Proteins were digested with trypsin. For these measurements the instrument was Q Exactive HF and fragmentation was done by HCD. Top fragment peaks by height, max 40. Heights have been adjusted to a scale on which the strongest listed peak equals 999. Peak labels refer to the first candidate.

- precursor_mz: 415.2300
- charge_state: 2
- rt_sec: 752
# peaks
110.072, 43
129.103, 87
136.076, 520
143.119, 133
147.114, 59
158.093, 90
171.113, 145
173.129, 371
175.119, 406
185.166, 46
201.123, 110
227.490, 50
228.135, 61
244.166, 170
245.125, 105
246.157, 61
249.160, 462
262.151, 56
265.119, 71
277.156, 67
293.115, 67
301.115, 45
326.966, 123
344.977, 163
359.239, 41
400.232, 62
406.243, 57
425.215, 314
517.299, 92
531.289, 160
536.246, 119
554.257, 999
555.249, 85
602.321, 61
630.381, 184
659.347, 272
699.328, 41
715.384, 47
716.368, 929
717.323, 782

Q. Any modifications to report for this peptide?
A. Yes, it bears carbamidomethylation on D5.

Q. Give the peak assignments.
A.
* 716.37 = y(7)
* 175.12 = y(1)
* 659.35 = y(6)
* 531.29 = y(4)
* 171.11 = b(2)
* 143.12 = a(2)
* 158.09 = y(1)-NH3
* 228.14 = b(3)
* 246.16 = y(2)
* 602.32 = y(5)
* 301.12 = int GAD[+57.0215]
* 359.24 = y(3)

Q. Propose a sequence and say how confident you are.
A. LGGAD[+57.0215]IAR
ID confidence: 90%
Alternatives: none in contention